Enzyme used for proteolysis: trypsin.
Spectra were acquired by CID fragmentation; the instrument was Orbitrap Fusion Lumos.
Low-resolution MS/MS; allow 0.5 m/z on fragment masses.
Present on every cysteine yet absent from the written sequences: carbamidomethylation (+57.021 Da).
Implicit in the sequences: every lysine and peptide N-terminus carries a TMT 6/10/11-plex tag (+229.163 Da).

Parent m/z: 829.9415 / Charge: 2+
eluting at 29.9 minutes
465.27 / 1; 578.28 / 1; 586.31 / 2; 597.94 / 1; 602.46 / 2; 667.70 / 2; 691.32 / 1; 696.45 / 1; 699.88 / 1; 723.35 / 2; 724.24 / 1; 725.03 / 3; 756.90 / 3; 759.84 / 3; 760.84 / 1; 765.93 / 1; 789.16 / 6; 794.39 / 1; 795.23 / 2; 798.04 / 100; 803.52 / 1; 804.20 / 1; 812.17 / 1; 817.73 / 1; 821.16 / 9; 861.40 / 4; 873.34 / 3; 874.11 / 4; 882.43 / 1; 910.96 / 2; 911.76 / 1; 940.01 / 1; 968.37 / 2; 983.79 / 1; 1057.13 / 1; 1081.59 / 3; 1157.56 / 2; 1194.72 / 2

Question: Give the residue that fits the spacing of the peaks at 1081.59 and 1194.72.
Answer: Peak-to-peak difference 113.13; matches leucine or isoleucine (L/I), residue mass 113.08.

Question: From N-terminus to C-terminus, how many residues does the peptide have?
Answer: Residues: 14.

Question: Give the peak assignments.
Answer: 861.40 [y9]; 798.04 [b5]; 1081.59 [b8]; 1194.72 [b9]; 756.90 [b13²⁺]; 821.16 [precursor-H2O²⁺]

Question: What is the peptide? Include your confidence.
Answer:
#1 AERPDGLILGM[+15.9949]GGQ: confident, 99%

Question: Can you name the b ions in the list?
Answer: b5, b8, b9 and b13.

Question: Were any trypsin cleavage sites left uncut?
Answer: No site was missed.

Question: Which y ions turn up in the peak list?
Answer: y9.

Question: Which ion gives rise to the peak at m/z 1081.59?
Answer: The ion at m/z 1081.59 is b8, corresponding to the first 8 residues (AERPDGLI), charge 1+.